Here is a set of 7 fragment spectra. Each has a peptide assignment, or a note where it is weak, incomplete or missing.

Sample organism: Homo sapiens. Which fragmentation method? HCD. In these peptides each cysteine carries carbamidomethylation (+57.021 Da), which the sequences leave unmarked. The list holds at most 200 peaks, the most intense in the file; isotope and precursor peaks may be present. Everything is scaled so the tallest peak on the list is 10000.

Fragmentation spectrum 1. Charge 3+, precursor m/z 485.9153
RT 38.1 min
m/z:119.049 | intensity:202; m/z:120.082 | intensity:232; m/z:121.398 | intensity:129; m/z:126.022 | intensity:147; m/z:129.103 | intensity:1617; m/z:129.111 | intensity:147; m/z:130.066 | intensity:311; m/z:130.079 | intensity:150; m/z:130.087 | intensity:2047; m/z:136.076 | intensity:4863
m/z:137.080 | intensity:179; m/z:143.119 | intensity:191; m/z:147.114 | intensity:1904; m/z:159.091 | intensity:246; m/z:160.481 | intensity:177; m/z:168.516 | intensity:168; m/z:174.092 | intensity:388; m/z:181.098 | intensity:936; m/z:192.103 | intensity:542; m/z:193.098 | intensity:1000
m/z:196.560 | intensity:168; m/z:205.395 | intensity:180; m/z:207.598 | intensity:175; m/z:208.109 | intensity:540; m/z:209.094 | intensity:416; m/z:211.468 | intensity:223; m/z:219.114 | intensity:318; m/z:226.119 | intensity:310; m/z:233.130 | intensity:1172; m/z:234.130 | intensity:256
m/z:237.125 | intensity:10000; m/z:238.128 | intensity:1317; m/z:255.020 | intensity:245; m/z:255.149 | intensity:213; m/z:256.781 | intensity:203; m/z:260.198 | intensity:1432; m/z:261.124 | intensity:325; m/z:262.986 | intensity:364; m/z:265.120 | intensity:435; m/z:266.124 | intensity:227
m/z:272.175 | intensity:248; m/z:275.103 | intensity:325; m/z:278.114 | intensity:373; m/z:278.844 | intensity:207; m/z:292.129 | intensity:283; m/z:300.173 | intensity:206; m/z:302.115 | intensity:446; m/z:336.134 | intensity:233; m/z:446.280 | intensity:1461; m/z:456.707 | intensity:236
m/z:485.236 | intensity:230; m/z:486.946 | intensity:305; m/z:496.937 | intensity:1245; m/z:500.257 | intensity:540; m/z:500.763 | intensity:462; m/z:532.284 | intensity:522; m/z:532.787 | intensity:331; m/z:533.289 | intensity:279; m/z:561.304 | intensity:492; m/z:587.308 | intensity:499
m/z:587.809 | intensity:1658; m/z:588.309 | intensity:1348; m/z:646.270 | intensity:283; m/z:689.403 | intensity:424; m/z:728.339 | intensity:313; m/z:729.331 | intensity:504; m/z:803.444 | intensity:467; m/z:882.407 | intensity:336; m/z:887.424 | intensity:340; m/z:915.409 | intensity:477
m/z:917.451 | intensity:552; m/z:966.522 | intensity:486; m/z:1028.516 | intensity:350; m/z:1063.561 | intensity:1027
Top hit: TYQPYNKDWIK (99%)
Mods: none
Calculated monoisotopic mass: 1454.7194 Da
Mass error: +3.2 ppm
Assigned peaks:
mz,ion
237.13,a2
136.08,immonium Y
130.09,y1-NH3
147.11,y1
129.10,y1-H2O
446.28,y3
260.20,y2
238.13,a2 isotope
233.13,internal PY-CO
1063.56,y8
532.28,y8++
587.31,y9-H2O++
561.30,y4
803.44,y6
302.12,internal DW
265.12,b2
689.40,y5
278.11,internal YN
532.79,y8++ isotope
261.12,internal PY
226.12,internal QP
292.13,internal YQ
533.29,y8++ 2nd isotope
272.18,internal WI-CO
159.09,immonium W
300.17,internal WI
137.08,immonium Y isotope

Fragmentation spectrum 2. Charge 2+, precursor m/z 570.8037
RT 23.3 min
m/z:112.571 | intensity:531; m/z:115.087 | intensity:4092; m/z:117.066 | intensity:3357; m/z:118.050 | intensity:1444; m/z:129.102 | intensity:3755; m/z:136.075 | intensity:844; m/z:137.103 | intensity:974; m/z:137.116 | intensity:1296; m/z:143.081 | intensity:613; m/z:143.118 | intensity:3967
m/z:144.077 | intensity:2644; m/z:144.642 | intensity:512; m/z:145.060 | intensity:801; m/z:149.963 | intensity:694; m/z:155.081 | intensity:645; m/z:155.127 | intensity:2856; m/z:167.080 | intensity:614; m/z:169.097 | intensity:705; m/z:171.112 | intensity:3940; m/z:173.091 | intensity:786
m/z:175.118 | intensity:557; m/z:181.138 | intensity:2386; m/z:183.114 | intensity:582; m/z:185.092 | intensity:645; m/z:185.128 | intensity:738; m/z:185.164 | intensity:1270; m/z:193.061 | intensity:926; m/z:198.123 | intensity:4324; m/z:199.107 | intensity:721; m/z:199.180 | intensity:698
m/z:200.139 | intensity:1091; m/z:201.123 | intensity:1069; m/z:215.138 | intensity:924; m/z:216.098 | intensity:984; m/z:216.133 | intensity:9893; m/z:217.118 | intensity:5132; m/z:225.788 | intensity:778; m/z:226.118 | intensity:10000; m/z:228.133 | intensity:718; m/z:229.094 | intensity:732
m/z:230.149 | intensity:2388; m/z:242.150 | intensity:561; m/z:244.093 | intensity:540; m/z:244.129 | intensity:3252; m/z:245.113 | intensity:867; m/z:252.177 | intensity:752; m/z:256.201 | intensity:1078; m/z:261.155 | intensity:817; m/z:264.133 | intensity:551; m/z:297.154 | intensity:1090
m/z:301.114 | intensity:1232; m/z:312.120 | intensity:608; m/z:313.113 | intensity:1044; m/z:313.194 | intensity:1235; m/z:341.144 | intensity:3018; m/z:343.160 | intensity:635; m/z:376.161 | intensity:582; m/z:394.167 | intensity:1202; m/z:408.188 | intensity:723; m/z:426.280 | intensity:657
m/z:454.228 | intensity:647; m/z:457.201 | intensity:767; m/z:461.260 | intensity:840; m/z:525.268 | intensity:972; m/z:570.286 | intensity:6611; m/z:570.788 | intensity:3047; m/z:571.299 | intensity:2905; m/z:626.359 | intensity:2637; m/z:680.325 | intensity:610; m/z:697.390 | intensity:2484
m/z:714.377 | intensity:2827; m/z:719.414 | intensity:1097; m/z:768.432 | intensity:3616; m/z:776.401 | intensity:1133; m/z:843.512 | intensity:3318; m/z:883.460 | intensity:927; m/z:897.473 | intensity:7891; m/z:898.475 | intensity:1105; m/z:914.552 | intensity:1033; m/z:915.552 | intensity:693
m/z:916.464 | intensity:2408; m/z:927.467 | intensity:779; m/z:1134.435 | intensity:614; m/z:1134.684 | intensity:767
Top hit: (carb)-AEEAKDLPPK (30%); alternatively anything else (70%)
Assigned peaks:
mz,ion
129.10,y1-H2O
216.10,a2
244.09,b2

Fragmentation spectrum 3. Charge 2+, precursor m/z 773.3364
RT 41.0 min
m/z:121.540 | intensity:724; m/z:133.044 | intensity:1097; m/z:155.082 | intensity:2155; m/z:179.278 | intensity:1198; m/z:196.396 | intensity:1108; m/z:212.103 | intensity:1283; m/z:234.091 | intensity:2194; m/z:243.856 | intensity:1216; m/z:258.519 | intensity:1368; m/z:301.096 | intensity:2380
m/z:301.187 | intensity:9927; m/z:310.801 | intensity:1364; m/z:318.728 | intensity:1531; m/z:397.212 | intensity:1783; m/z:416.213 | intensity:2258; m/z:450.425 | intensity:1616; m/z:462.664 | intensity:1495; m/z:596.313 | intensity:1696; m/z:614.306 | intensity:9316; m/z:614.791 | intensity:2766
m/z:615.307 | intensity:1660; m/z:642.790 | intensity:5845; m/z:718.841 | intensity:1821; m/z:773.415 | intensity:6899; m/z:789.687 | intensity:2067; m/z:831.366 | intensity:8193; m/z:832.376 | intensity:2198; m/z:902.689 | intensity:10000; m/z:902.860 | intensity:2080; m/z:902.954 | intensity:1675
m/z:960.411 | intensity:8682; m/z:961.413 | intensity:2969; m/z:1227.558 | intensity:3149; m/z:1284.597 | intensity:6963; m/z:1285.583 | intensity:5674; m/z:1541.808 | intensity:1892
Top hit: CTGPGLEGCPTN(deam)GPK (99%)
Mods: deamidation on N12
Calculated monoisotopic mass: 1544.6599 Da
Mass error: -1.1 ppm
Assigned peaks:
mz,ion
301.19,y3
614.31,y6
960.41,y9
831.37,y8
1284.60,y13
642.79,y13++
1227.56,y12
961.41,y9 isotope
301.10,b3-H2O
416.21,y4
832.38,y8 isotope
234.09,a2
155.08,internal GP
596.31,y6-H2O
615.31,y6 isotope
212.10,internal GPG
133.04,a1

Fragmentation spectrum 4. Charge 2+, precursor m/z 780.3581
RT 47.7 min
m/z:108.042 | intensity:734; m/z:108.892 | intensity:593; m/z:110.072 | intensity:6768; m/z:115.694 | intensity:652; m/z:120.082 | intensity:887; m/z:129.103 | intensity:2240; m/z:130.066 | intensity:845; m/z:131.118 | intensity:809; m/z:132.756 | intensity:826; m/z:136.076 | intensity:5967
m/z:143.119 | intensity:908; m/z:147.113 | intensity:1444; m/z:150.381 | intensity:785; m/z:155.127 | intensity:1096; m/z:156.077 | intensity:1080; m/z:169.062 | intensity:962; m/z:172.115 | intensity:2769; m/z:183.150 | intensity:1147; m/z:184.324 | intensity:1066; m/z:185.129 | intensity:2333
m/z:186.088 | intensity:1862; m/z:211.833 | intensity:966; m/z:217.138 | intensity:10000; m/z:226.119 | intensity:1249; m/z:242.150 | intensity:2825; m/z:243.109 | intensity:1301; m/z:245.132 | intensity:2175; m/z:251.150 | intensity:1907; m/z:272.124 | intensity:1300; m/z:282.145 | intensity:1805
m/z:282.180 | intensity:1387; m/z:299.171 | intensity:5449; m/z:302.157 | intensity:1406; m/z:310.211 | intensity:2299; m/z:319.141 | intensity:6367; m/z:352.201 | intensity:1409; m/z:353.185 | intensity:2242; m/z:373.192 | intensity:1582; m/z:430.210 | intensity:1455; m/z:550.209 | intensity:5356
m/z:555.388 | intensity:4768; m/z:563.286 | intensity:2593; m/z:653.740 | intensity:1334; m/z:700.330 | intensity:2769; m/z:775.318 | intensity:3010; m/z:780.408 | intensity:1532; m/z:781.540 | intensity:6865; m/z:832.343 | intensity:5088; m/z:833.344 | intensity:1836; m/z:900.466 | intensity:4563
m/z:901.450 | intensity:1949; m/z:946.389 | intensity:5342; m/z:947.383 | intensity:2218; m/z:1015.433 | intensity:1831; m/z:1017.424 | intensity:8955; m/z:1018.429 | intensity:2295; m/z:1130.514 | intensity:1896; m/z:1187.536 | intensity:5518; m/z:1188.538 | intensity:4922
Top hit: MLQGLANGPQCAHY (99%)
Mods: only the fixed ones
Calculated monoisotopic mass: 1558.7021 Da
Mass error: -0.3 ppm
Assigned peaks:
mz,ion
217.14,a2
1017.42,y9
110.07,immonium H
319.14,y2
136.08,immonium Y
1187.54,y11
299.17,internal LQG
550.21,y4
946.39,y8
832.34,y7
1188.54,y11 isotope
775.32,y6
242.15,internal LQ
185.13,internal LA
1018.43,y9 isotope
245.13,b2
1130.51,y10
186.09,internal QG
833.34,y7 isotope
373.19,b3
430.21,b4
243.11,internal ANG
226.12,internal PQ

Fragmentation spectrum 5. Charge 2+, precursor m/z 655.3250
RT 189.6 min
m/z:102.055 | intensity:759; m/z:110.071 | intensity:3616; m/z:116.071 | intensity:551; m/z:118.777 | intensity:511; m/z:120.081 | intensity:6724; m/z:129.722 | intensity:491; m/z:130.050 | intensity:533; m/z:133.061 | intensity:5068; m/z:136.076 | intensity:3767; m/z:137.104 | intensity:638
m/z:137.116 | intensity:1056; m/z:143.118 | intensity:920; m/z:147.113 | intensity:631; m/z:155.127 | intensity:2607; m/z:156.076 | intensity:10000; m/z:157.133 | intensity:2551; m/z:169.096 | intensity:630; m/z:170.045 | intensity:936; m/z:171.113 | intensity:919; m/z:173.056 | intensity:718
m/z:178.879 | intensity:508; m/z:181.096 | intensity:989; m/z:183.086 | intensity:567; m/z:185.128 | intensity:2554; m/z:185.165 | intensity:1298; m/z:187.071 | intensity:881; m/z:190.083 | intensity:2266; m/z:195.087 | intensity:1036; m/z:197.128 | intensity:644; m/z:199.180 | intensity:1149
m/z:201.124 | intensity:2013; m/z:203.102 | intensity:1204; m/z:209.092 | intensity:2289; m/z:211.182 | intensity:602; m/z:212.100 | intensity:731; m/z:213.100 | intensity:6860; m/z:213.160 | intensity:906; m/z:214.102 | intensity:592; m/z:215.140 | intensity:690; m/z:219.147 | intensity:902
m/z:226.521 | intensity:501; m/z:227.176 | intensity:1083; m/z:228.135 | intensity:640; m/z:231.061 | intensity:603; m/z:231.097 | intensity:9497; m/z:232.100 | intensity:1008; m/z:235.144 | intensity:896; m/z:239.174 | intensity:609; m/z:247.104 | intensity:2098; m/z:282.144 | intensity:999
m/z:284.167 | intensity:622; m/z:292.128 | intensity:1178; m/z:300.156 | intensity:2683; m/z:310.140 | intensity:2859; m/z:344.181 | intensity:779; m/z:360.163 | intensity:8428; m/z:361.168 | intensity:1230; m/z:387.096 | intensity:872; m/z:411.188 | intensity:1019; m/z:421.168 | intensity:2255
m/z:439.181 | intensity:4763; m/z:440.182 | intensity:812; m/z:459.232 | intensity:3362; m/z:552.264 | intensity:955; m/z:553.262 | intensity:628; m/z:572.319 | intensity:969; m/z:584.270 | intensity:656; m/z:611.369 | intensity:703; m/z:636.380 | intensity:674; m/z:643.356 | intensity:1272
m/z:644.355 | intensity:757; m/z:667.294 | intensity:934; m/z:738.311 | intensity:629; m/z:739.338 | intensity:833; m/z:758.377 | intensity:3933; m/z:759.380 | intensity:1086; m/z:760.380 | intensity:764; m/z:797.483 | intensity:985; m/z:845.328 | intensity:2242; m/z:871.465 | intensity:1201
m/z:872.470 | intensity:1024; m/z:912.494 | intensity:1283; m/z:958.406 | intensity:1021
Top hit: (pyro)-QPTELDALVFGH (99%)
Mods: cyclisation to pyroglutamate on the N-terminus
Calculated monoisotopic mass: 1308.6350 Da
Mass error: +0.3 ppm
Assigned peaks:
mz,ion
156.08,y1
231.10,internal TE
360.16,y3
213.10,y2
120.08,immonium F
439.18,b4
758.38,y7
110.07,immonium H
459.23,y4
310.14,b3
300.16,internal LDA
185.13,internal AL
157.13,internal AL-CO
209.09,b2
421.17,b4-H2O
185.17,internal LV-CO
643.36,y6
361.17,y3 isotope
203.10,internal TE-CO
871.47,y8
292.13,b3-H2O
759.38,y7 isotope
195.09,y2-H2O
872.47,y8 isotope
411.19,a4
232.10,internal TE isotope
282.14,a3
181.10,a2
572.32,y5
552.26,b5
667.29,b6
213.16,internal LV
187.07,internal DA
440.18,b4 isotope
344.18,internal TEL
760.38,y7 2nd isotope
102.06,immonium E
644.36,y6 isotope
214.10,y2 isotope

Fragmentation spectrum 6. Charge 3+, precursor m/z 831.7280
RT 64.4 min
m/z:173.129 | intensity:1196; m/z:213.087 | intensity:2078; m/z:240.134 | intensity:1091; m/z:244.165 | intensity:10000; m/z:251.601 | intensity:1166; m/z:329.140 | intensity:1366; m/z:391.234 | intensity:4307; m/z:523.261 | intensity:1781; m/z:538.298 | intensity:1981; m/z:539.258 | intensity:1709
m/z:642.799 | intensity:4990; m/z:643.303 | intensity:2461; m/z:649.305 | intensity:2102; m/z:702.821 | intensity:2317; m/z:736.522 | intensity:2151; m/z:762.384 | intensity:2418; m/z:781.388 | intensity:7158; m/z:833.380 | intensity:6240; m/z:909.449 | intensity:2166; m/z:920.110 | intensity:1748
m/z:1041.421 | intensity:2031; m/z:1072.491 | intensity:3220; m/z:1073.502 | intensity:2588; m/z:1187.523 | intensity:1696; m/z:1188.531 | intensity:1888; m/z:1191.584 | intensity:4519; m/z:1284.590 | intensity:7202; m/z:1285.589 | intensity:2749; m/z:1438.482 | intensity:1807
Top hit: Q(deam)KGSHQISLDNPDYQQDFFPK (85%); alternatively QKGSHQISLDN(deam)PDYQQDFFPK (5%)
Same sequence; the site is what is uncertain.
Mods: deamidation on Q1
Calculated monoisotopic mass: 2492.1608 Da
Mass error: +0.5 ppm
Assigned peaks, taking the likeliest candidate:
mz,ion
244.17,y2
1284.59,y10
781.39,y6
642.80,y10++
1191.58,b11-H2O
391.23,y3
1285.59,y10 isotope
643.30,y10++ isotope
762.38,b7-H2O
702.82,b13-NH3++
909.45,y7
649.31,b6-H2O
213.09,internal PD
538.30,y4
1188.53,y9 isotope
539.26,b5
1187.52,y9
240.13,b2-H2O

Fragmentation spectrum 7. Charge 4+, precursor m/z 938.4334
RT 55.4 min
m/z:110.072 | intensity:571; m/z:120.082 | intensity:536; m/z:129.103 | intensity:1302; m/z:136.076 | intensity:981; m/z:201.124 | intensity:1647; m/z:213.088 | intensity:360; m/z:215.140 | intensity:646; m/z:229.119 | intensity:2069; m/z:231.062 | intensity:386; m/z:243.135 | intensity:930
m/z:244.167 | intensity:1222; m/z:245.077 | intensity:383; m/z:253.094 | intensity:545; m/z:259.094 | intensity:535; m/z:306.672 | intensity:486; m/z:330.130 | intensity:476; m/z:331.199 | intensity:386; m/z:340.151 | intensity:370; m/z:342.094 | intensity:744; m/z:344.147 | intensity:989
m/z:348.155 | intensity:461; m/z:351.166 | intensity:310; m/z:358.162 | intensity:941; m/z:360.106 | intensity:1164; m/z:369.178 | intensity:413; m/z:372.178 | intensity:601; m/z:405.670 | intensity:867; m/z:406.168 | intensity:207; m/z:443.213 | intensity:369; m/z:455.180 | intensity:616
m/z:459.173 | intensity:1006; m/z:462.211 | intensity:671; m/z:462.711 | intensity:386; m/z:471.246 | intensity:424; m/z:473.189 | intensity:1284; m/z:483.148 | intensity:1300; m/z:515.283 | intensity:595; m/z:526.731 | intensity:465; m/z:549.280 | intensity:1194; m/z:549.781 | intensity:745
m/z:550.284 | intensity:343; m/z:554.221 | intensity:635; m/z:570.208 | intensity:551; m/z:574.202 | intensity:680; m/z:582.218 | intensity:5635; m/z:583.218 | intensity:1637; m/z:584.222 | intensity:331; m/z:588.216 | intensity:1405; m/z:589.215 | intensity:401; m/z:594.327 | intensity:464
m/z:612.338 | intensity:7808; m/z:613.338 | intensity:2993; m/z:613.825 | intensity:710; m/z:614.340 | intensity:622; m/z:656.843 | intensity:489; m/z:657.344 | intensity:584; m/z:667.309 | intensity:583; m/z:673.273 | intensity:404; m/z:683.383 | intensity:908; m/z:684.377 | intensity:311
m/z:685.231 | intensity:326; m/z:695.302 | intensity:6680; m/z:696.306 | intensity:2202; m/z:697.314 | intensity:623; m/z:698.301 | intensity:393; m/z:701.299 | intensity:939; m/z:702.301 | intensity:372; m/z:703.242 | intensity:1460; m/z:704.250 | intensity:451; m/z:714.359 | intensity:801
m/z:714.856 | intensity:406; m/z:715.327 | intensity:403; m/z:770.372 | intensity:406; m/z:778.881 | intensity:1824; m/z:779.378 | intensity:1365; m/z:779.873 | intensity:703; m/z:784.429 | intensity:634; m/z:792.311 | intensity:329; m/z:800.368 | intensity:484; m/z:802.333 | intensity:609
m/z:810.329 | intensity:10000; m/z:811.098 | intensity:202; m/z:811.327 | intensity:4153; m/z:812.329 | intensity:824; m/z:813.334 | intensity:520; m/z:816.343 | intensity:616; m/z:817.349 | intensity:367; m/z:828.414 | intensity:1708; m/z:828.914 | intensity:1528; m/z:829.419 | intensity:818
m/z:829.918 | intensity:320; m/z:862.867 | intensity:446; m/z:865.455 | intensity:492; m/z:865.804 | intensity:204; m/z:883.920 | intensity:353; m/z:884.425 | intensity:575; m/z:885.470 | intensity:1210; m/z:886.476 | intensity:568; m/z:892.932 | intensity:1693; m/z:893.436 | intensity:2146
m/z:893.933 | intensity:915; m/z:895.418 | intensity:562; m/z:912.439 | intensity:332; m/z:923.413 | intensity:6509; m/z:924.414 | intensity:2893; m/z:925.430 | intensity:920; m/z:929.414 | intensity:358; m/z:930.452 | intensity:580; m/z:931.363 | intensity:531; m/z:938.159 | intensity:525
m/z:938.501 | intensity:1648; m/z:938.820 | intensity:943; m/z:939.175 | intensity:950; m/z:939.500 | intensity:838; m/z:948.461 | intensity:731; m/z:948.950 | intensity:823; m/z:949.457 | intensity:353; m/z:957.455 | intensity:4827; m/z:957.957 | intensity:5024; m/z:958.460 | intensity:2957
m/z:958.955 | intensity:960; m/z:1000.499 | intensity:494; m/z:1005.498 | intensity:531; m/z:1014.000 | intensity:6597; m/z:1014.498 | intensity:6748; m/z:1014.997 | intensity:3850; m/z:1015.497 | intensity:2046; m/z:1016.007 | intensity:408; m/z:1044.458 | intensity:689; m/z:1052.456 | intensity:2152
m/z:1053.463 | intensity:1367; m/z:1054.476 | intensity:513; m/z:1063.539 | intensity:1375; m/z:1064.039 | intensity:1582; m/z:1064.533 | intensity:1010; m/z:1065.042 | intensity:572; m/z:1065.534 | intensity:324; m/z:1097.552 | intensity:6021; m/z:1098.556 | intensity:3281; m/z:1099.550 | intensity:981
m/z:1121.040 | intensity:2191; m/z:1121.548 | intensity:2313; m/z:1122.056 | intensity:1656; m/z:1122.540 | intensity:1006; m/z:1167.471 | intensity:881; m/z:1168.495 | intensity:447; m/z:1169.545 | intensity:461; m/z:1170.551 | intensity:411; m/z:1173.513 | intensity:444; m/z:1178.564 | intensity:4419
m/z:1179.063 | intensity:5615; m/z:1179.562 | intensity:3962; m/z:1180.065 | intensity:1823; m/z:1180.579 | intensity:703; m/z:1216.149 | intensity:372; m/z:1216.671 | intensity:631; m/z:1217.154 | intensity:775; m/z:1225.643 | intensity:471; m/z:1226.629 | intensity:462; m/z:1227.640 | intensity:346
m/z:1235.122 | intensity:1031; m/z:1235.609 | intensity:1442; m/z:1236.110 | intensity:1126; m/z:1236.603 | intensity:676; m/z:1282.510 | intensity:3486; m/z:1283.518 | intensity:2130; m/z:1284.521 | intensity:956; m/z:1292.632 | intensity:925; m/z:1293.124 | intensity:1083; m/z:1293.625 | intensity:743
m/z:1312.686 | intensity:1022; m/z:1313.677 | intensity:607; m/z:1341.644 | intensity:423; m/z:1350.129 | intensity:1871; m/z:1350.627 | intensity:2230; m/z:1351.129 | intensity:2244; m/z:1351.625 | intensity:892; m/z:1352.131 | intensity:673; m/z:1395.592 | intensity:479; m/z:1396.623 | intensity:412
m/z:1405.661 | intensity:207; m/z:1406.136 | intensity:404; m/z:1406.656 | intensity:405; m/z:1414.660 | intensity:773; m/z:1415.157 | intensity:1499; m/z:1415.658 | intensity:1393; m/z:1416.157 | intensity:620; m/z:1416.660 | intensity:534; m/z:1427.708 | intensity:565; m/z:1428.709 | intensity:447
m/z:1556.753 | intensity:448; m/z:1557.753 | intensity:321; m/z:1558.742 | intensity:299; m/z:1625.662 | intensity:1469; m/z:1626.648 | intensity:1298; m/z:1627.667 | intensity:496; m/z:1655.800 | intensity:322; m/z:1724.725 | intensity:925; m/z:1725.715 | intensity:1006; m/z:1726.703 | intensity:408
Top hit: HDDDVIDIEDDLDDVIEEVEDSKPDTTAPPSSPK (99%)
Mods: none
Calculated monoisotopic mass: 3749.6803 Da
Mass error: +6.4 ppm
Assigned peaks:
mz,ion
810.33,b7
612.34,y6
1014.50,y19++ isotope
695.30,b6
1014.00,y19++
923.41,b8
1097.55,y11
582.22,b5
1179.06,y22++ isotope
957.96,y18++ isotope
957.46,y18++
1178.56,y22++
811.33,b7 isotope
1179.56,y22++ 2nd isotope
1015.00,y19++ 2nd isotope
1282.51,b11
1098.56,y11 isotope
613.34,y6 isotope
958.46,y18++ 2nd isotope
924.41,b8 isotope
1121.55,y21++ isotope
1351.13,y25++ 2nd isotope
1350.63,y25++ isotope
696.31,b6 isotope
1121.04,y21++
1052.46,b9
893.44,y17++ isotope
1283.52,b11 isotope
229.12,internal ID
1015.50,y19++ 3rd isotope
1350.13,y25++
778.88,y15++
1180.07,y22++ 3rd isotope
828.41,y16++
892.93,y17++
1122.06,y21++ 2nd isotope
201.12,internal ID-CO
583.22,b5 isotope
1064.04,y20++ isotope
828.91,y16++ isotope
1415.16,y26++ isotope
1625.66,b14
1415.66,y26++ 2nd isotope
1063.54,y20++
1053.46,b9 isotope
779.38,y15++ isotope
129.10,y1-H2O
483.15,b4
473.19,internal DIED
244.17,y2
885.47,y9
549.28,y11++
360.11,internal EDD
1293.12,y24++ isotope
1312.69,y13
1064.53,y20++ 2nd isotope
459.17,internal DDLD
1725.72,b15 isotope
344.15,internal DDL
1099.55,y11 2nd isotope
958.96,y18++ 3rd isotope
1284.52,b11 2nd isotope
358.16,internal DIE
243.14,internal IE
1292.63,y24++
1724.73,b15
893.93,y17++ 2nd isotope
683.38,y7
1351.63,y25++ 3rd isotope
1167.47,b10
405.67,b7++
812.33,b7 2nd isotope
948.95,y18-NH3++
829.42,y16++ 2nd isotope
714.36,y14++
1414.66,y26++
549.78,y11++ isotope
342.09,internal EDD-H2O
1293.63,y24++ 2nd isotope
948.46,y18-H2O++
779.87,y15++ 2nd isotope
462.21,b8++
215.14,internal IE-CO
554.22,a5
784.43,y8
697.31,b6 2nd isotope
614.34,y6 2nd isotope
1416.16,y26++ 3rd isotope
372.18,internal IEE
515.28,y5
657.34,y13++ isotope
667.31,a6
884.43,y17-NH3++
1065.04,y20++ 3rd isotope
110.07,immonium H
886.48,y9 isotope
1427.71,y14
895.42,a8
253.09,b2
259.09,internal EE
1005.50,y19-NH3++
813.33,b7 3rd isotope
1000.50,y10
656.84,y13++
306.67,y6++
1395.59,b12
330.13,internal DDV
1225.64,y12
526.73,b9++
594.33,y6-H2O
348.16,b6++
1169.55,y22-H2O++
1556.75,y15
1428.71,y14 isotope
862.87,b15++
471.25,internal IDIE
369.18,internal PPSS
770.37,y15-NH3++
714.86,y14++ isotope
1406.14,y26-NH3++
698.30,b12++
231.06,internal DD
331.20,y3
462.71,b8++ isotope
245.08,internal ED
340.15,internal DIE-H2O
443.21,internal DDVI
213.09,internal PD
883.92,y17-H2O++
949.46,y18-NH3++ isotope
550.28,y11++ 2nd isotope
584.22,b5 2nd isotope
792.31,b7-H2O
1655.80,y16
1557.75,y15 isotope
829.92,y16++ 3rd isotope
406.17,b7++ isotope
1405.66,y26-H2O++